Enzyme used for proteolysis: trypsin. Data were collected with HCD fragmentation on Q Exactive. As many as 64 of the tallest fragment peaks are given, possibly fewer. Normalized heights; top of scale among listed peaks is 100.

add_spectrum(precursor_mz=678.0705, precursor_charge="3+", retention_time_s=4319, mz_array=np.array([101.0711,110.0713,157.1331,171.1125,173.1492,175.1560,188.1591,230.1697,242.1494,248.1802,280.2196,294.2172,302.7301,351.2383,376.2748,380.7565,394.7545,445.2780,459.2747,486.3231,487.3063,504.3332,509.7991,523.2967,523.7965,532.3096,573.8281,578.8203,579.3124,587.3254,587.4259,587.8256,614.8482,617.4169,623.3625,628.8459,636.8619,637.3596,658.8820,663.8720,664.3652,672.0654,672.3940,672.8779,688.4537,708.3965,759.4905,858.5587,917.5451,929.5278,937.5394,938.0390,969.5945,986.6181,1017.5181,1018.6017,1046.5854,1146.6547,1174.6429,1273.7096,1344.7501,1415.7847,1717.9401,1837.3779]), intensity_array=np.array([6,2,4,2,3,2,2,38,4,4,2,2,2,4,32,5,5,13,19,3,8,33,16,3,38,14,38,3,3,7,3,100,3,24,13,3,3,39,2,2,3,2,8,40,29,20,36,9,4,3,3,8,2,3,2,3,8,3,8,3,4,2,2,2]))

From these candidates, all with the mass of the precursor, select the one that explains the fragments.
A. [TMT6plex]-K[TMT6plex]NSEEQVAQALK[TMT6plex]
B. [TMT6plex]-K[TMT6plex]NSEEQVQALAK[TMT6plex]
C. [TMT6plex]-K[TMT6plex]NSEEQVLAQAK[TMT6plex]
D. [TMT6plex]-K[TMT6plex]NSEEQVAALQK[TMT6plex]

D fits best.

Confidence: almost certain
Explained peaks: {"587.83": "b6++", "672.88": "b8++", "637.36": "b7++", "230.17": "cleaved tag", "523.80": "b5++", "759.49": "y5", "504.33": "y2", "376.27": "y1", "688.45": "y4", "617.42": "y3", "708.40": "b9++", "459.27": "b4++", "858.56": "y6", "1174.64": "b6", "1046.59": "b5", "487.31": "y2-NH3", "672.39": "precursor-NH3+++", "101.07": "immonium Q", "394.75": "b3++", "917.55": "b4", "1344.75": "b8", "351.24": "b2++", "242.15": "internal LQ", "578.82": "b6-H2O++", "587.43": "b1", "664.37": "b8-NH3++", "986.62": "y7", "486.32": "y2-H2O", "1273.71": "b7", "1146.65": "a6", "628.85": "b7-NH3++", "579.31": "b6-NH3++", "1415.78": "b9", "294.22": "b1++", "171.11": "internal VA", "663.87": "b8-H2O++", "672.07": "precursor-H2O+++", "969.59": "y7-NH3"}